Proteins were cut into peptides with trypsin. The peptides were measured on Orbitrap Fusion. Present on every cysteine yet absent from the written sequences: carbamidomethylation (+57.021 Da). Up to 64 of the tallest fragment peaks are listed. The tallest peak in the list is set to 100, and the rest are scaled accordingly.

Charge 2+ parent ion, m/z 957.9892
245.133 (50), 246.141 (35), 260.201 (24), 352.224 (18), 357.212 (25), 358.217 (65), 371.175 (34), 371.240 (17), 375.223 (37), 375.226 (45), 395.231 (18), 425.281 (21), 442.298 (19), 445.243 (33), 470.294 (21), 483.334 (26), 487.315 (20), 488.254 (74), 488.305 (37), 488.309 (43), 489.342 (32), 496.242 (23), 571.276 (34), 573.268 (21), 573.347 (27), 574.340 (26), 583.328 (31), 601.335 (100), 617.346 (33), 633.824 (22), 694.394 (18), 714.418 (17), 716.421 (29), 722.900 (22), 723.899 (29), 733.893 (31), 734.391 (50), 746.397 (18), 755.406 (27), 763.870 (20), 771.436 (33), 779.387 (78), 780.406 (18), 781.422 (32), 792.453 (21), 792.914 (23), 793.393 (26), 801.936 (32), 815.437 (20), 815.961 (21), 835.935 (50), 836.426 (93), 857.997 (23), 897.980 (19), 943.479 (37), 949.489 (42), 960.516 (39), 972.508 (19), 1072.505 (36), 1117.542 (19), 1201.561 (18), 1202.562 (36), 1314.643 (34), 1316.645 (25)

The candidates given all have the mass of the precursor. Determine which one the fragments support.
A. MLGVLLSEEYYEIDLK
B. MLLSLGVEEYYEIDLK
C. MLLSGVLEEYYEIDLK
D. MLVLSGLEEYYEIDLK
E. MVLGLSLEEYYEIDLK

(C)
Ion matches (b and y): 12 for A, 15 for B, 17 for C, 14 for D and 12 for E.

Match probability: 99%
Ion assignments: y2 260.201; y3 375.223; y4 488.309; y5 617.346; y6 780.406; y7 943.479; y8 1072.505; y9 1201.561; y10 1314.643; y13++ 779.387; y14++ 835.935; b2 245.133; b3 358.217; b4 445.243; b6 601.335; b7 714.418; b9 972.508; y3-H2O 357.212; y4-H2O 470.294; b6-H2O 583.328; b10-H2O 1117.542; parent-NH3++ 949.489